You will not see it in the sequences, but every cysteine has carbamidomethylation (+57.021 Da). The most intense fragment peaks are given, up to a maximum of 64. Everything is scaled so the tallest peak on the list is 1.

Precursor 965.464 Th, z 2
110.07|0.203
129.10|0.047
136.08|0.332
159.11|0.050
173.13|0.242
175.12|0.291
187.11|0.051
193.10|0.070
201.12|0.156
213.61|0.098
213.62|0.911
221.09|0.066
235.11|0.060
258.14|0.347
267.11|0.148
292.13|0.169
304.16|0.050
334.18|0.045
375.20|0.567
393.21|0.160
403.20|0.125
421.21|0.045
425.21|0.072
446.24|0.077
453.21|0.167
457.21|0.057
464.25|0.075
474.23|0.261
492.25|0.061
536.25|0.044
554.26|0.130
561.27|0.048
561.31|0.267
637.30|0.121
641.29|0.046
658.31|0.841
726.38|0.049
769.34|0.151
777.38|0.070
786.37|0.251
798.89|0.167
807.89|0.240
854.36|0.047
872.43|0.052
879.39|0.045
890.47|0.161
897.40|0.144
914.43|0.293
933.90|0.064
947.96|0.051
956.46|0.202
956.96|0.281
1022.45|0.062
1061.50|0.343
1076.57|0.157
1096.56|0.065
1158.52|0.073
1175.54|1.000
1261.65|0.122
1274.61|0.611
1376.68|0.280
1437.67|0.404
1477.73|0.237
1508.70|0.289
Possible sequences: {"SVEHTDGQSVLTDSLWR": "99%"}
Calculated mass: 1928.9228 Da | Explained intensity: 27% | Bond coverage: 10 of 16 | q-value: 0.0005
Interpreted peaks:
ion	m/z
y1	175.12
y4	561.31
y6	777.38
y7	890.47
y9	1076.57
y11	1261.65
y12	1376.68
y13	1477.73
y14++	807.89
y15++	872.43
b2	187.11
b4	453.21
b5	554.26
b8	854.36
y14-H2O++	798.89
b5-H2O	536.25
b10-H2O	1022.45
a2	159.11
a4	425.21
prec-H2O++	956.46
prec-NH3++	956.96
imm. H	110.07
Probably co-isolated: SLGYAYVNFQQPADAER [z=2] - b2 201.12, b3 258.14, y2 304.16, y3 375.20, b4 421.21, b5 492.25, y6 658.31, y7 786.37, y8 914.43, y9 1061.50, y10 1175.54, y11 1274.61, y12 1437.67, y13 1508.70

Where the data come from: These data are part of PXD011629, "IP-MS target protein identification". Experimental condition: material: SDS-PAGE gel band of immunoprecipitate; treatment: immunoprecipitation with monoclonal antibody; extract: antibody pull-down, in-gel digest. The digest was prepared with trypsin. Frag. method: HCD.